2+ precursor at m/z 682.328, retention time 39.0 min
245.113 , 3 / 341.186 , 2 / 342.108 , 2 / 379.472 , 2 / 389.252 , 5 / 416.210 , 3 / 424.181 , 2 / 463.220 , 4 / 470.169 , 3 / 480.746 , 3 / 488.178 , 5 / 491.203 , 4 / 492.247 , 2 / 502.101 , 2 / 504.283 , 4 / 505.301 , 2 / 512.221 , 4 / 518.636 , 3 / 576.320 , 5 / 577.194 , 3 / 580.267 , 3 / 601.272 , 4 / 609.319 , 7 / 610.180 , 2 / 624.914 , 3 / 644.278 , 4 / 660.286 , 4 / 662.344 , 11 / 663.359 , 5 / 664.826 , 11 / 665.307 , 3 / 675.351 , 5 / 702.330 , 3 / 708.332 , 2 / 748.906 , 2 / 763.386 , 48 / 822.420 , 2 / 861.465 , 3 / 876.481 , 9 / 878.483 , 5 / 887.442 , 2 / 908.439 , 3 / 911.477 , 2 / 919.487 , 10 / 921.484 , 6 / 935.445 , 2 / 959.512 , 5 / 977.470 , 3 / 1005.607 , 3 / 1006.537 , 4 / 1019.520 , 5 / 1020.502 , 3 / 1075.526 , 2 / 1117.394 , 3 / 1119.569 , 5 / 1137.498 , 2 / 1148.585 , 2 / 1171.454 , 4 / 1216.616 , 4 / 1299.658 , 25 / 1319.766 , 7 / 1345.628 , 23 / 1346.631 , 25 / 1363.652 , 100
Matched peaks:
- b3-NH3, 342.108
- y3, 389.252
- b4-CH4SO, 424.181
- b4-H2O, 470.169
- b4, 488.178
- y4, 504.283
- b5, 601.272
- y6, 662.344
- y7, 763.386
- y8, 876.481
- y10, 1119.569
- y11, 1216.616
- parent, 1363.652
Candidates, best first:
1. M[+15.9949]PNEITSADTIR [0.99]
Chemical formula: C55H94N16O22S; Monoisotopic mass: 1362.6449 Da; Backbone bonds with an ion: 7 of 11; Order taken from the database: N3-E4, S7-A8, T10-R12

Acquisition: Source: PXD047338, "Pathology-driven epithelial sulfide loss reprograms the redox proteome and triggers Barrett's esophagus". This sample is of Homo sapiens origin. Biopsies lysed in HEN buffer with NBF-Cl; persulfidated proteins enriched (dimedone-based switch) or total proteome after methanol/chloroform precipitation; trypsin digestion, HLB desalting; nanoLC C18 gradient, timsTOF Pro 2 PASEF DDA; PEAKS Online. The sample: material: esophageal biopsy. The enzyme used for digestion was trypsin. MS/MS acquired on timsTOF Pro 2.